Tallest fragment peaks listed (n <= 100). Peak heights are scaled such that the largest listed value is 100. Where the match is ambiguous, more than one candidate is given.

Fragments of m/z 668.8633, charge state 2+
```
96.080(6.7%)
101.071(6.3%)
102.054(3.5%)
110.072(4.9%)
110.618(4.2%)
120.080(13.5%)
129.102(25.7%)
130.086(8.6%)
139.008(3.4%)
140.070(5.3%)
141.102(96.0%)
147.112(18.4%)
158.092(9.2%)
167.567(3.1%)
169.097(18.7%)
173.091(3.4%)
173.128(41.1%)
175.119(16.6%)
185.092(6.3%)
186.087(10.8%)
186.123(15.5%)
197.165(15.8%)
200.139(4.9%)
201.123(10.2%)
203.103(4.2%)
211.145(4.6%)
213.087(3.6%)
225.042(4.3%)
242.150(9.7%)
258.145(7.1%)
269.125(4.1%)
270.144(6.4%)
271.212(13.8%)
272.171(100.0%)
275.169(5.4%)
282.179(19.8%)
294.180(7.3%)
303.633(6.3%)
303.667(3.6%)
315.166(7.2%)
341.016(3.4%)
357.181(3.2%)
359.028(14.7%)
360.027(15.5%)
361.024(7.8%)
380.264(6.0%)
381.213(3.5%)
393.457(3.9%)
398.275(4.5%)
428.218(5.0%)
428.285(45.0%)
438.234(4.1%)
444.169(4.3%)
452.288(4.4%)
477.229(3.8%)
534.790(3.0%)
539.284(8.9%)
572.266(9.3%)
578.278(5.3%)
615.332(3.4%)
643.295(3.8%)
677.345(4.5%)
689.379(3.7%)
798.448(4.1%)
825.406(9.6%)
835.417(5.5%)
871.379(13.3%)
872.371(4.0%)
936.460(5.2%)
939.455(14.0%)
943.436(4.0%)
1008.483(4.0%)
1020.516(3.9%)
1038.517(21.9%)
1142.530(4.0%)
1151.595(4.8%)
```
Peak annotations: imm(Q) = 101.071, imm(F) = 120.080, y(1)-H2O = 129.102, y(1)-NH3 = 130.086, y(1) = 147.112, a(2) = 271.212, b(2)-NH3 = 282.179, y(2) = 294.180, b(3)-H2O = 380.264, y(3) = 381.213, b(3) = 398.275, y(4) = 438.234, y(5) = 539.284, b(7) = 798.448, y(8) = 825.406, y(9) = 939.455, y(10)-H2O = 1020.516, y(10) = 1038.517, y(11) = 1151.595
Likeliest peptide: K(+57.02)IVNSAQTGSFK, good, 85%
Modified residues: carbamidomethylation on K1 | Calculated monoisotopic mass: 1335.7147 Da | Precursor error: -2.0 ppm | Bonds covered: 9 of 11 | Source protein: ATP synthase F(0) complex subunit g, mitochondrial (ATP5MG, O75964) | Position in protein: 55-66 | Taxon: Homo sapiens | Precursor neutral mass: 1335.712 Da

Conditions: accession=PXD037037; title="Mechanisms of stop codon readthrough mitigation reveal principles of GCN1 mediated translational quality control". The study covers Caenorhabditis elegans and Homo sapiens. Protease: trypsin. Note that the data were acquired on Q Exactive HF with HCD fragmentation.